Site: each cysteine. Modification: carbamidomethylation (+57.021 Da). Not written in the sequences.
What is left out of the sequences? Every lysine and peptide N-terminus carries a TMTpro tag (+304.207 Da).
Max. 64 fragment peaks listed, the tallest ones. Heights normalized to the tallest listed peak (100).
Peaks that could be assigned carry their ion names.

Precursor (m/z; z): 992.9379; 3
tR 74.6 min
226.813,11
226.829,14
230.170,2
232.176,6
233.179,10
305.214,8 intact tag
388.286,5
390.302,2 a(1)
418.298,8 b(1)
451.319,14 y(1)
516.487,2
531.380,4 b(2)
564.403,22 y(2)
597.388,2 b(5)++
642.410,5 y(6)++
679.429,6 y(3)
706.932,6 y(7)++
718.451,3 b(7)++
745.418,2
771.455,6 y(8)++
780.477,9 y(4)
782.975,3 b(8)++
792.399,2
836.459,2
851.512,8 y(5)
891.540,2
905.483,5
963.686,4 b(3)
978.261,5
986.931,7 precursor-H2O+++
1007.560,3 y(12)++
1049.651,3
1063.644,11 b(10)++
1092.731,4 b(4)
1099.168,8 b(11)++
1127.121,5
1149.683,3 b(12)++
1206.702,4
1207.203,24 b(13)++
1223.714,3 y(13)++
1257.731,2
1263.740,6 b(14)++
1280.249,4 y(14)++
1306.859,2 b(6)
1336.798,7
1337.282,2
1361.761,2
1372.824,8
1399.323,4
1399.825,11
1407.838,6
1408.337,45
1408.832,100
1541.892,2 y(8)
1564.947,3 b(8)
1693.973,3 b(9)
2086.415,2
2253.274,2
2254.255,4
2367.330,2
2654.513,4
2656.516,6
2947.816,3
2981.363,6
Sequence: LLKETLEEEKATDIK
ID confidence: confident
Mods: only the fixed ones; Molecular formula: C109[13C]28H234N22[15N]8O40; Theoretical neutral mass: 2975.7901 Da; Error: +0.6 ppm; Explained intensity: 40%; Observed mass: 2975.792 Da; Residues whose order the peaks leave open: none

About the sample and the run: Proteins were subjected to digestion with trypsin. The data come from Orbitrap Fusion Lumos.